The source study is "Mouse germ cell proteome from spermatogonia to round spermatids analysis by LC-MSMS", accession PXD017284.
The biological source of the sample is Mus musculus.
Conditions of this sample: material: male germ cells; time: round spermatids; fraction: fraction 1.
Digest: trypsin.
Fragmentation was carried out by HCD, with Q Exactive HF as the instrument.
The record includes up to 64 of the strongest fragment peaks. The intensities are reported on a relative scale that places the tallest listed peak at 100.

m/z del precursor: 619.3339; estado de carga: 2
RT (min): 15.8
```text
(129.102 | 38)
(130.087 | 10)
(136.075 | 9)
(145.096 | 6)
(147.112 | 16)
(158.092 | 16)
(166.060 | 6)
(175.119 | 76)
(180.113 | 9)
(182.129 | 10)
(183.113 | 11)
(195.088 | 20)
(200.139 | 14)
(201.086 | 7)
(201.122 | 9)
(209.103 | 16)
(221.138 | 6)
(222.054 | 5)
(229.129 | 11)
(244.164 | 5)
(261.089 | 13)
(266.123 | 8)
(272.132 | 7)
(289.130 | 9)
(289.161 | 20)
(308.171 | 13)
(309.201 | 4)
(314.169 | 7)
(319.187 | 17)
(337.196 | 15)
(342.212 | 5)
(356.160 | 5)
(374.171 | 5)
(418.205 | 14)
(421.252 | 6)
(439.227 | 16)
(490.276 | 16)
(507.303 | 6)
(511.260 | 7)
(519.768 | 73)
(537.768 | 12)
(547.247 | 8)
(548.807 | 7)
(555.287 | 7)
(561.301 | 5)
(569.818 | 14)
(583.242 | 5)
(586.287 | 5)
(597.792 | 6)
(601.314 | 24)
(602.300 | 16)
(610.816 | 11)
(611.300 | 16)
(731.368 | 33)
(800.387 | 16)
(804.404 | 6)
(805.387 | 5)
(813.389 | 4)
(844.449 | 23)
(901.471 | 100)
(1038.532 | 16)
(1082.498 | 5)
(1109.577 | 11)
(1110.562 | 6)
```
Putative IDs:
1) KAHGLLAEENR, 0.99
Modifications: none
Chemical formula: C52H88N18O17
Calculated monoisotopic mass: 1236.6575 Da
Error: -3.4 ppm
Share of listed intensity explained: 64%
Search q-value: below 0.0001
Protein match: Nuclear mitotic apparatus protein 1 (Numa1, E9Q7G0)
Position in protein: 1438-1448
Assignments: 175.119 is y1, 289.161 is y2, 418.205 is y3, 547.247 is y4, 731.368 is y6, 844.449 is y7, 901.471 is y8, 1038.532 is y9, 519.768 is y9^2, 1109.577 is y10, 555.287 is y10^2, 200.139 is b2, 337.196 is b3, 507.303 is b5, 158.092 is y1-NH3, 272.132 is y2-NH3, 511.260 is y9-NH3^2, 182.129 is b2-H2O, 183.113 is b2-NH3, 319.187 is b3-H2O, 490.276 is b5-NH3, 309.201 is a3, 610.816 is precursor-NH3^2, 195.088 is HG internal, 201.086 is AE internal, 209.103 is AH internal, 266.123 is AHG internal, 308.171 is HGL internal, 314.169 is LAE internal, 421.252 is HGLL internal